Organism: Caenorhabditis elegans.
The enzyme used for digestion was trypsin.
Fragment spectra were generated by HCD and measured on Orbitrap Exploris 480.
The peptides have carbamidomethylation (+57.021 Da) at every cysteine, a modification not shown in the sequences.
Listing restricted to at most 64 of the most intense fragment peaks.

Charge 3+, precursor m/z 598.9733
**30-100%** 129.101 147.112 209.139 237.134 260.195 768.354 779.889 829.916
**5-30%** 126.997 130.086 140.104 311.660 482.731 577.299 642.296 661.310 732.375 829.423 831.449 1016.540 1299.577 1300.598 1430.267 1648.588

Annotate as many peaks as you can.
m/z 147.112: y1 +K
m/z 260.195: y2 +I
m/z 732.375: y6
m/z 831.449: y7 +V
m/z 779.889: y13^2+
m/z 829.423: y14^2+ +V
m/z 237.134: b2 +HV
m/z 642.296: b5 +FEE
m/z 482.731: b8^2+ +HGK
m/z 661.310: b11^2+ +VEE
m/z 768.354: b13^2+ +VD
m/z 129.101: y1-18
m/z 130.086: y1-17
m/z 209.139: a2

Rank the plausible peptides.
HVFEEHGKVEEVDIK - 99%

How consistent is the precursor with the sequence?
Error in ppm: +1.8 (calculated m/z 598.9722).

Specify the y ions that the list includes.
y1, y2, y6, y7, y13 and y14.

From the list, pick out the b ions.
b2, b5, b8, b11 and b13.